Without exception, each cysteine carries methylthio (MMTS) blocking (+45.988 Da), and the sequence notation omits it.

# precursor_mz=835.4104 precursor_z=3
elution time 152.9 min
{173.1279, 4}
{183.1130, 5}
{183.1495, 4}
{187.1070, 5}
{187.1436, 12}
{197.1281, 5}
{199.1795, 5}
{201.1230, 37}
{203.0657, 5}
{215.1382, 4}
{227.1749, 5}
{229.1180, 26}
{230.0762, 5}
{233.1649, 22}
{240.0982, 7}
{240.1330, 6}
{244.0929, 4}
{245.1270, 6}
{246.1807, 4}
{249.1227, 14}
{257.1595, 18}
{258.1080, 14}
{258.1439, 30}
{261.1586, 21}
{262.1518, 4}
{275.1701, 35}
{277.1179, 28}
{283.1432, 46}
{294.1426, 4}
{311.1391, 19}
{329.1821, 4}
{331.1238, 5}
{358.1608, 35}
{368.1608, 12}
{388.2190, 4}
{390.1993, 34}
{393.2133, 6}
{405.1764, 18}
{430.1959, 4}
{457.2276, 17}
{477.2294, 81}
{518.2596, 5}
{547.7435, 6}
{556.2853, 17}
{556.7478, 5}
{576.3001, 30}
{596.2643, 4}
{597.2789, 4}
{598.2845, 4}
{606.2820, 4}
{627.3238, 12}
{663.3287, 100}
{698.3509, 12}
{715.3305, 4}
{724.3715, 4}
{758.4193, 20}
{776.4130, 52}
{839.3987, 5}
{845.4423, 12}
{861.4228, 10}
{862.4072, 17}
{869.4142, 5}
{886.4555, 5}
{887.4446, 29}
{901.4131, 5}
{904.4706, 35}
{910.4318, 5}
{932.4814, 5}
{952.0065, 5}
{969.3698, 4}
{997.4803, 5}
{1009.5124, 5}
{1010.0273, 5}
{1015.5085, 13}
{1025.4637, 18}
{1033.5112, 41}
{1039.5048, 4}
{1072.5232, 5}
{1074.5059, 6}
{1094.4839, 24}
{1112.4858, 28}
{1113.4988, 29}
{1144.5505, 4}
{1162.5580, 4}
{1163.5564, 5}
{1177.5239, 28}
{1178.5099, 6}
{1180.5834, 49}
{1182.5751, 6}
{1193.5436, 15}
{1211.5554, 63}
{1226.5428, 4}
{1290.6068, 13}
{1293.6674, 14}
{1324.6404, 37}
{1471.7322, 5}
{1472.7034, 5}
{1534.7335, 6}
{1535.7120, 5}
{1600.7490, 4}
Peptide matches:
#1 YFGLDKDADSVLFEQLSVSDQK 99%
Modified residues: none
Molecular formula: C112H170N26O39
Calculated mass: 2503.2118 Da
Explained intensity: 75%
Bonds covered: 18 of 21
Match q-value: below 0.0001
Protein's organism: Saccharomyces cerevisiae
Stretches of unproven order: Y1-F2, L4-D5, Q21-K22
Fragment annotation:
ion	m/z
int(LS-CO)	173.1279
int(LS-H2O)	183.1130
int(SV)	187.1070
int(LS)	201.1230
int(DS)	203.0657
int(LD)	229.1180
int(LF-CO)	233.1649
int(EQ-H2O)	240.0982
int(DQ)	244.0929
int(FE-CO)	249.1227
y2-H2O	257.1595
int(EQ)	258.1080
y2-NH3	258.1439
int(LF)	261.1586
y2	275.1701
int(FE)	277.1179
a2	283.1432
b2	311.1391
int(QLS)	329.1821
int(SDQ)	331.1238
b3	368.1608
y3	390.1993
int(FEQ)	405.1764
int(DKDA)	430.1959
y4	477.2294
int(LFEQ)	518.2596
b10-H2O 2+	547.7435
b10 2+	556.7478
y5	576.3001
b5	596.2643
b11-H2O 2+	597.2789
b11 2+	606.2820
y6	663.3287
b6	724.3715
y7	776.4130
b7	839.3987
y8-H2O	886.4555
y8-NH3	887.4446
y8	904.4706
b8	910.4318
y9-H2O	1015.5085
b9	1025.4637
y9	1033.5112
b10-H2O	1094.4839
b10	1112.4858
b10 iso1	1113.4988
y10-H2O	1162.5580
y10-NH3	1163.5564
y10	1180.5834
b11-H2O	1193.5436
b11	1211.5554
y11	1293.6674
b12	1324.6404
b14	1600.7490

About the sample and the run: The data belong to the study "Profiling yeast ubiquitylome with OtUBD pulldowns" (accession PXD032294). The sample was taken from Saccharomyces cerevisiae. Experimental condition: material: whole cell lysate, affinity pulldown eluate; medium: YPD; time: mid-exponential phase. The protein sample was treated with trypsin for digestion. Data acquired on Q Exactive.